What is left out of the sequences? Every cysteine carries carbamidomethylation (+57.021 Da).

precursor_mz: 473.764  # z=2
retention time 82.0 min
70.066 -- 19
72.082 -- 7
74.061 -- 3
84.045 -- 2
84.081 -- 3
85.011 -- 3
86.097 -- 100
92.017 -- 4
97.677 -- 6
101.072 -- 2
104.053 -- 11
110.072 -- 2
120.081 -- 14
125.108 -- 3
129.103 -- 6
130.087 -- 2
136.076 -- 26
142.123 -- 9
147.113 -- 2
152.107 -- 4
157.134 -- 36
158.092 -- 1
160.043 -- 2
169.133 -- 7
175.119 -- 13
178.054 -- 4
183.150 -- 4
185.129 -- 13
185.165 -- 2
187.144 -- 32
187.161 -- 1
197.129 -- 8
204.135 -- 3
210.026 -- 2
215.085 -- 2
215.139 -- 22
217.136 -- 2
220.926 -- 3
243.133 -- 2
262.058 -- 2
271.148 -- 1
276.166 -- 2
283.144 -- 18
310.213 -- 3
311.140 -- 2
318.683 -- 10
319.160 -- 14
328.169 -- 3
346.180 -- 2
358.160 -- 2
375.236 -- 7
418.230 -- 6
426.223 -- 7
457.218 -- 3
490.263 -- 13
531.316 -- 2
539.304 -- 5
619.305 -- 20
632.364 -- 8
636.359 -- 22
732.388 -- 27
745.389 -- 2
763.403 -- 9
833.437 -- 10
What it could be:
1) LTLEDVTR: almost certain
Molecular formula: C40H71N11O15; Theoretical neutral mass: 945.5131 Da; Intensity explained: 46%; Bonds covered: 7 of 7; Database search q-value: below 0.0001; Organism: Leishmania tarentolae; Measured neutral mass: 945.513 Da; Order not fixed by the main ion series: none
Peak identities:
72.082  immonium V
74.061  immonium T
84.045  immonium E-H2O
86.097  immonium L/I
158.092  y1-NH3
175.119  y1
187.144  a2
197.129  b2-H2O
215.139  b2
243.133  internal-LE
276.166  y2
310.213  b3-H2O
358.160  internal-LED
375.236  y3
490.263  y4
619.305  y5
732.388  y6
833.437  y7

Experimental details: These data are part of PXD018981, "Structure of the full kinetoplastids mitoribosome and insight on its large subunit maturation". Species listed for the study: Leishmania tarentolae and Trypanosoma cruzi cruzi. Digestion protease: trypsin. Instrument used: Q Exactive. Fragmentation used: HCD.